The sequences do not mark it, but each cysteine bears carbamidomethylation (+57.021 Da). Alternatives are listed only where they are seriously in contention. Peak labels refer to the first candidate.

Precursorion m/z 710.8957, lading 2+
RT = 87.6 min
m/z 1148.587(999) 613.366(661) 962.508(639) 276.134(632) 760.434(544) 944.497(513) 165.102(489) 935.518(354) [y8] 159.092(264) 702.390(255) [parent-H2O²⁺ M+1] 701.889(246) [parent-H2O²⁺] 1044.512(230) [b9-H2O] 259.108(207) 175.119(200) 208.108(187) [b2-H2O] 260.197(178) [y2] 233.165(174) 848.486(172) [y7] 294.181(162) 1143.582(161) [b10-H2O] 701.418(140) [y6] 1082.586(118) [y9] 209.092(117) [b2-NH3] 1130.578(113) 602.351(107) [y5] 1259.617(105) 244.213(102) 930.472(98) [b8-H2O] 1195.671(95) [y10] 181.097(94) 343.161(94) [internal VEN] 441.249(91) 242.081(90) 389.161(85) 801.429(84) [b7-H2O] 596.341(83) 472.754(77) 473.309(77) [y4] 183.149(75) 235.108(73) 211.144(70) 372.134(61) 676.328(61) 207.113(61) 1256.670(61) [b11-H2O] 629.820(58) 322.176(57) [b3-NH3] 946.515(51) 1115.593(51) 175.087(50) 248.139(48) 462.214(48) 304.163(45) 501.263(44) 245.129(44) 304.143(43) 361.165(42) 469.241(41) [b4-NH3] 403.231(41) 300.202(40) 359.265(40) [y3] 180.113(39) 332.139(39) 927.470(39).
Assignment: QPLFSFVENVLK (prob. 99%)
Molecular formula: C68H105N15O18
Calculated mass: 1419.7762 Da
Precursor error: +0.5 ppm
Intensity explained: 28%
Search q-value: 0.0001
Taxon: Entamoeba histolytica
Residues whose order the peaks leave open: Q1-P2, L11-K12

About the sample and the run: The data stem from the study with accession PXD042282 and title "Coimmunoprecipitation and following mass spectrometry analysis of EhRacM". Taxon: Entamoeba histolytica HM-1:IMSS. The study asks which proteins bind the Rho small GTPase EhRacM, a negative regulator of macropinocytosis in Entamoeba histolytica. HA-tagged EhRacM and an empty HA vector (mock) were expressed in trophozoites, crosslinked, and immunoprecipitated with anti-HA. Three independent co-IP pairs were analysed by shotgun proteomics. Conditions of this sample: strain: HM-1:IMSS; material: trophozoites; genotype: empty vector (pEhEx-HA mock); treatment: DSP crosslinking; medium: BIS medium; extract: anti-HA co-immunoprecipitation eluate. Protease used: trypsin. Spectra from Orbitrap Fusion Lumos.